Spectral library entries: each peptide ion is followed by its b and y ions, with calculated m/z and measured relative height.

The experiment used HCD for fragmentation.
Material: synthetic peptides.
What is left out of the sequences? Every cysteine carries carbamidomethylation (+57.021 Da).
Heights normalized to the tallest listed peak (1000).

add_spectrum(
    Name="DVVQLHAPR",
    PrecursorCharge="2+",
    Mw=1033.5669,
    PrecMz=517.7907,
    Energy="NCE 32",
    peaks=[(175.119,115,"y1"),(215.103,966,"b2"),(240.638,100,"y4^2"),(272.172,413,"y2"),(297.180,103,"y5^2"),(314.171,306,"b3"),(343.209,623,"y3"),(361.209,176,"y6^2"),(410.743,852,"y7^2"),(442.230,193,"b4"),(460.277,130,"y8^2"),(480.268,1000,"y4"),(555.314,87,"b5"),(593.352,711,"y5"),(692.373,84,"b6"),(721.410,764,"y6"),(763.410,54,"b7"),(820.479,449,"y7"),(860.462,3,"b8")]
)

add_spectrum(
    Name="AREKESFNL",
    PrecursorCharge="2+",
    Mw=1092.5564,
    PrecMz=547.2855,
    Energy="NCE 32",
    peaks=[(132.102,255,"y1"),(228.146,83,"b2"),(246.145,602,"y2"),(351.182,181,"b6^2"),(357.188,147,"b3"),(424.717,397,"b7^2"),(481.738,644,"b8^2"),(485.283,385,"b4"),(614.326,635,"b5"),(701.358,411,"b6"),(848.426,1000,"b7"),(962.469,361,"b8")]
)

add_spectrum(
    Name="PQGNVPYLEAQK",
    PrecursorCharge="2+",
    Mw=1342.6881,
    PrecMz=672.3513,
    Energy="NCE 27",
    peaks=[(147.113,178,"y1"),(226.119,506,"b2"),(275.171,90,"y2"),(283.140,112,"b3"),(346.208,137,"y3"),(397.183,139,"b4"),(475.251,118,"y4"),(496.251,404,"b5"),(588.335,58,"y5"),(623.825,78,"y11^2"),(756.367,57,"b7"),(848.451,1000,"y7"),(869.452,66,"b8"),(947.520,118,"y8"),(998.494,50,"b9"),(1061.563,68,"y9"),(1118.584,539,"y10"),(1197.590,45,"b11"),(1246.643,44,"y11")]
)

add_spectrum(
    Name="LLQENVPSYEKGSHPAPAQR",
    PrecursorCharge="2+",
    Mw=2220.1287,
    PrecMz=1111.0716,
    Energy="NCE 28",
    peaks=[(175.119,54,"y1"),(471.267,213,"y4"),(598.320,102,"b5"),(639.357,964,"y6"),(697.388,784,"b6"),(762.881,276,"y14^2"),(776.416,177,"y7"),(812.416,77,"y15^2"),(869.437,89,"y16^2"),(920.470,238,"y9"),(933.958,69,"y17^2"),(997.988,86,"y18^2"),(1048.565,182,"y10"),(1524.755,1000,"y14"),(1582.786,87,"b14")]
)

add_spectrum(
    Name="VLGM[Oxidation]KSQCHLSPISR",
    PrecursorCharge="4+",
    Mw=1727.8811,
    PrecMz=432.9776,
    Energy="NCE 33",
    peaks=[(175.119,189,"y1"),(213.160,99,"b2"),(236.648,149,"y4^2"),(262.151,99,"y2"),(270.181,11,"b3"),(280.164,31,"y5^2"),(375.235,84,"y3"),(405.235,97,"y7^2"),(417.217,13,"b4"),(438.231,65,"y11^3"),(472.288,782,"y4"),(485.250,300,"y8^2"),(487.243,71,"y12^3"),(506.250,260,"y13^3"),(543.945,129,"y14^3"),(549.280,22,"y9^2"),(559.320,1000,"y5"),(592.796,469,"y10^2"),(656.843,417,"y11^2"),(672.404,488,"y6"),(730.361,25,"y12^2"),(758.872,54,"y13^2"),(809.463,121,"y7"),(969.493,72,"y8"),(1097.552,15,"y9"),(1184.584,34,"y10")]
)

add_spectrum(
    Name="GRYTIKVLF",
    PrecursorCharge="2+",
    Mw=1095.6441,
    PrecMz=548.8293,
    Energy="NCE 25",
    peaks=[(166.086,52,"y1"),(214.130,18,"b2"),(279.170,370,"y2"),(360.214,37,"b6^2"),(377.193,8,"b3"),(378.239,31,"y3"),(409.748,450,"b7^2"),(466.290,1000,"b8^2"),(478.241,24,"b4"),(506.334,32,"y4"),(591.325,218,"b5"),(619.418,8,"y5"),(719.420,329,"b6"),(818.488,354,"b7"),(883.529,11,"y7"),(931.572,17,"b8")]
)

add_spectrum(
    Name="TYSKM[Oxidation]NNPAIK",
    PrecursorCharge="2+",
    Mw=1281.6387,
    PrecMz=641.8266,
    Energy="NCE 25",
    peaks=[(147.113,249,"y1"),(260.197,197,"y2"),(265.118,220,"b2"),(331.234,21,"y3"),(352.150,56,"b3"),(428.187,47,"b7^2"),(428.287,198,"y4"),(466.255,169,"y8^2"),(476.713,53,"b8^2"),(480.245,67,"b4"),(509.771,1000,"y9^2"),(512.232,217,"b9^2"),(542.330,51,"y5"),(568.774,102,"b10^2"),(591.303,178,"y10^2"),(627.281,50,"b5"),(656.373,140,"y6"),(741.324,18,"b6"),(803.408,277,"y7"),(855.367,152,"b7"),(931.503,97,"y8"),(1018.535,386,"y9"),(1023.456,159,"b9"),(1136.541,177,"b10")]
)

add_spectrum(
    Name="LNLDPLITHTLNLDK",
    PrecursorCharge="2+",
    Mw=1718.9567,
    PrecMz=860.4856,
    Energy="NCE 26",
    peaks=[(147.113,57,"y1"),(228.134,593,"b2"),(262.140,96,"y2"),(341.218,113,"b3"),(375.224,50,"y3"),(456.245,430,"b4"),(489.267,71,"y4"),(527.798,25,"y9^2"),(553.298,30,"b5"),(559.814,16,"b10^2"),(584.340,16,"y10^2"),(602.351,41,"y5"),(632.867,1000,"y11^2"),(666.382,89,"b6"),(690.380,236,"y12^2"),(703.398,85,"y6"),(746.922,238,"y13^2"),(779.466,139,"b7"),(787.433,32,"b14^2"),(803.944,125,"y14^2"),(840.457,115,"y7"),(880.514,31,"b8"),(941.505,376,"y8"),(1017.573,12,"b9"),(1054.589,160,"y9"),(1118.620,86,"b10"),(1167.673,62,"y10"),(1231.704,33,"b11"),(1264.726,948,"y11"),(1345.747,32,"b12"),(1379.753,196,"y12"),(1458.832,36,"b13"),(1492.837,60,"y13"),(1573.858,31,"b14")]
)

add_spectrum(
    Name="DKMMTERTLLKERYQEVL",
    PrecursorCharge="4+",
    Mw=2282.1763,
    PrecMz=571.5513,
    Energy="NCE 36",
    peaks=[(132.102,1000,"y1"),(231.170,157,"y2"),(244.129,374,"b2"),(331.821,4,"b8^3"),(375.170,211,"b3"),(404.222,5,"y6^2"),(446.704,19,"b7^2"),(497.228,39,"b8^2"),(532.790,25,"y8^2"),(544.957,15,"b13^3"),(553.770,105,"b9^2"),(599.311,19,"b14^3"),(610.312,53,"b10^2"),(641.997,180,"b15^3"),(645.874,12,"y10^2"),(674.360,34,"b11^2"),(680.692,24,"y16^3"),(685.012,382,"b16^3"),(696.398,11,"y11^2"),(718.034,52,"b17^3"),(807.436,11,"y6"),(816.932,14,"b13^2"),(898.463,14,"b14^2"),(936.479,9,"y7"),(955.014,111,"y15^2"),(962.493,29,"b15^2"),(1027.014,152,"b16^2")]
)

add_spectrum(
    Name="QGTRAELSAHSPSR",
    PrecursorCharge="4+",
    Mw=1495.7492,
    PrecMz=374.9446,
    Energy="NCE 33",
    peaks=[(175.119,330,"y1"),(180.106,86,"y3^2"),(223.622,32,"y4^2"),(262.151,92,"y2"),(292.151,345,"y5^2"),(327.670,84,"y6^2"),(359.204,741,"y3"),(371.186,237,"y7^2"),(404.214,156,"y11^3"),(427.728,80,"y8^2"),(443.236,13,"b4"),(446.236,1000,"y4"),(456.904,35,"y13^3"),(492.249,27,"y9^2"),(527.767,13,"y10^2"),(583.295,269,"y5"),(643.316,12,"b6"),(654.332,77,"y6"),(741.364,102,"y7"),(843.432,12,"b8"),(854.448,15,"y8")]
)

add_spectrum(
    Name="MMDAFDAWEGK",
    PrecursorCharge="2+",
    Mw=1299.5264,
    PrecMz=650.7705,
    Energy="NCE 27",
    peaks=[(147.113,188,"y1"),(204.134,108,"y2"),(263.088,289,"b2"),(333.177,103,"y3"),(378.115,264,"b3"),(449.152,94,"b4"),(519.256,119,"y4"),(585.250,60,"y10^2"),(590.293,211,"y5"),(705.320,229,"y6"),(852.389,342,"y7"),(923.426,255,"y8"),(1038.453,1000,"y9"),(1169.493,254,"y10")]
)

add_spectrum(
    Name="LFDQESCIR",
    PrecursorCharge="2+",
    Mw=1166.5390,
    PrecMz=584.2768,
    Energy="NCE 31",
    peaks=[(175.119,77,"y1"),(261.160,154,"b2"),(268.136,4,"y4^2"),(288.203,34,"y2"),(376.187,65,"b3"),(396.687,9,"y6^2"),(448.234,55,"y3"),(454.201,3,"y7^2"),(504.245,5,"b4"),(527.735,17,"y8^2"),(535.266,293,"y4"),(633.288,11,"b5"),(664.308,297,"y5"),(792.367,331,"y6"),(907.394,1000,"y7"),(1054.462,181,"y8")]
)